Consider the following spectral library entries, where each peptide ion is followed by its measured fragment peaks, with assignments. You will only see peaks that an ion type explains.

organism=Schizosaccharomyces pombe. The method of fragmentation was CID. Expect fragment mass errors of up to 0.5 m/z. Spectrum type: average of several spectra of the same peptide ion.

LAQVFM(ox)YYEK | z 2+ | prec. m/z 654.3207
313.20 12 b3
412.20 10 b4
439.20 20 y3
448.90 10 y6++
562.40 57 y8++
585.30 9 y4-NH3
645.50 45 parent-H2O++
896.40 100 y6
897.40 26 y6 13C
995.50 43 y7
996.60 23 y7 13C
1123.60 11 y8
1161.50 13 b9
Chance of being right: 99%

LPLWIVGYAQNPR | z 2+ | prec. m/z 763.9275
272.20 10 y2
386.20 9 y3
482.30 12 a4
510.30 26 b4
511.20 7 b4 13C
514.30 18 y4
585.40 32 y5
586.50 8 y5 13C
595.30 18 a5
623.40 21 b5
624.50 6 b5 13C
707.60 6 y12++
722.50 45 b6
723.40 12 b6 13C
748.40 33 y6
749.50 6 y6 13C
755.00 14 parent-H2O++
805.40 100 y7
806.40 29 y7 13C
904.40 86 y8
905.40 33 y8 13C
942.40 15 b8
1017.50 43 y9
1018.60 20 y9 13C
1141.50 14 b10
1142.50 5 b10 13C
1203.60 19 y10
1204.60 9 y10 13C
1255.70 11 b11
Chance of being right: 99%